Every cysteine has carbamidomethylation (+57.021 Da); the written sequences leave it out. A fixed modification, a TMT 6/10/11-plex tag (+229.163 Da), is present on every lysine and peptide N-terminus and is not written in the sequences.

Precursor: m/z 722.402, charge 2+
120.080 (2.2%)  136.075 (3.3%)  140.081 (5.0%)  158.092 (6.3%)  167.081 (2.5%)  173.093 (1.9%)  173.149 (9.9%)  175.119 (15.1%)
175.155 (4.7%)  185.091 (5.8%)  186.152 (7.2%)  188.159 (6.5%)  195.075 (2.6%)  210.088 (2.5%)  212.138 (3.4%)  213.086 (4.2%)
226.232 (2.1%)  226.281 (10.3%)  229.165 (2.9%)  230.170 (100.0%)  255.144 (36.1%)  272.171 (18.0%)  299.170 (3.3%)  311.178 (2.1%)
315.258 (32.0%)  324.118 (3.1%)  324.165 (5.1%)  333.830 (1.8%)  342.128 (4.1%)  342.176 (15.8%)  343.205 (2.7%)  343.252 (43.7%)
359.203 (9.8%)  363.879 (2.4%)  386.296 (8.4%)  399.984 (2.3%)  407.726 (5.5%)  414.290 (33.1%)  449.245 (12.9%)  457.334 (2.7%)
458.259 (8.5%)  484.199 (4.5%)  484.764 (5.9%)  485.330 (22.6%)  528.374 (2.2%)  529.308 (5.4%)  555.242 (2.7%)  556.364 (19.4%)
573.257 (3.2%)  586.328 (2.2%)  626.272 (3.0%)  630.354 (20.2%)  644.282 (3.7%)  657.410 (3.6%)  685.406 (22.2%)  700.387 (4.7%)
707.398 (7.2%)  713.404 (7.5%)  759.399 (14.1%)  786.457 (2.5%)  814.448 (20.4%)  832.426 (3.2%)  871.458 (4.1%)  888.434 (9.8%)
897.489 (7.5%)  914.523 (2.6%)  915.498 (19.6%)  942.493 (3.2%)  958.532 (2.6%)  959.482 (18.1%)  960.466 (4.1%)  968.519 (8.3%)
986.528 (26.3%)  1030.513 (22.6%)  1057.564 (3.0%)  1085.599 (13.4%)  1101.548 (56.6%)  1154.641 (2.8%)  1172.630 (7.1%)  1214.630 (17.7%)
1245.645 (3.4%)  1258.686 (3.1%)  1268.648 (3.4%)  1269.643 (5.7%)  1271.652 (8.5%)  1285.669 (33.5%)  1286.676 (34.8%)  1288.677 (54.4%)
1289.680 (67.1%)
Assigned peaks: y_1 +R (175.119), y_2 +P (272.171), y_3 +S (359.203), y_5 +AV (529.308), y_6 +T (630.354), y_7 +E (759.399), y_8 +E (888.434), y_9 +A (959.482), y_10 +A (1030.513), y_11 +A (1101.548), b_1 +L (343.252), b_2 +A (414.290), b_3 +A (485.330), b_4 +A (556.364), b_5 +E (685.406), b_6 +E (814.448), b_7 +T (915.498), b_8 +A (986.528), b_9 +V (1085.599), b_10 +S (1172.630), y_1-NH3 (158.092), y_2-NH3 (255.144), y_3-NH3 (342.176), b_7-H2O (897.489), b_8-H2O (968.519), a_1 (315.258), a_2 (386.296), a_3 (457.334), a_5 (657.410), a_6 (786.457), a_8 (958.532), internal SP-H2O (167.081), internal TA (173.093), internal SP (185.091), whole tag (230.170)
Best match: LAAAEETAVSPR - high, 99%
Mods: only the fixed ones
Elemental formula: C59[13C]4H107N16[15N]O21
Intensity explained: 61%
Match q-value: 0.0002
Protein match: Protein PAXX (PAXX, Q9BUH6)
Neutral mass: 1442.789 Da
Stretches of unproven order: none

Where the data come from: Sample organism: Homo sapiens. Conditions of this sample: strain: SaOS-2; material: osteosarcoma cells; tmt mix: MST4 overexpression and empty vector control, three replicates each. The digest was prepared with trypsin. The mass spectrometer used was Orbitrap Fusion, with HCD as the fragmentation method.